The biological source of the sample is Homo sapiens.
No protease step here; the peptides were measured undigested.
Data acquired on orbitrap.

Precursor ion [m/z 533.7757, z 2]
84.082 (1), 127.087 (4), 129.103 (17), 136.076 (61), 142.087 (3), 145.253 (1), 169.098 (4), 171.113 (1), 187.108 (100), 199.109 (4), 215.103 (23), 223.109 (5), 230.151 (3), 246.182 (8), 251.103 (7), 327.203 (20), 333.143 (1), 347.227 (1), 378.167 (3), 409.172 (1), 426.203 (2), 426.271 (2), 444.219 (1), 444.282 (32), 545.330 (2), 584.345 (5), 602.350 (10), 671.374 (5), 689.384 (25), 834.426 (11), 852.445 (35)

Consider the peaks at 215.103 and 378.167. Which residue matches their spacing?
With a residue mass of 163.063, tyrosine (Y) matches the gap of 163.064.

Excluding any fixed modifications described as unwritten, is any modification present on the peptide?
No, nothing to report.

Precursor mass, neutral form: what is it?
1065.537 Da, the result of (m/z minus 1.00728) times 2.

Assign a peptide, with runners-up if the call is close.
DVYSGTPTKV (prob. 99%)

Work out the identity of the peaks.
246.182 → y(2)+
347.227 → y(3)+
444.282 → y(4)+
545.330 → y(5)+
602.350 → y(6)+
689.384 → y(7)+
852.445 → y(8)+
215.103 → b(2)+
378.167 → b(3)+
426.271 → y(4)-H2O+
584.345 → y(6)-H2O+
671.374 → y(7)-H2O+
187.108 → a(2)+
171.113 → int. TP-CO
199.109 → int. TP
223.109 → int. YS-CO
230.151 → int. TK
251.103 → int. YS
327.203 → int. PTK
409.172 → int. YSGT
84.082 → immonium K-NH3
136.076 → immonium Y

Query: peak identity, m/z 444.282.
m/z 444.282 corresponds to y(4)+, i.e. the last 4 residues (PTKV), charge 1+.

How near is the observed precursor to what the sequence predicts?
Since the calculated m/z is 533.7744, the error works out to +2.4 ppm.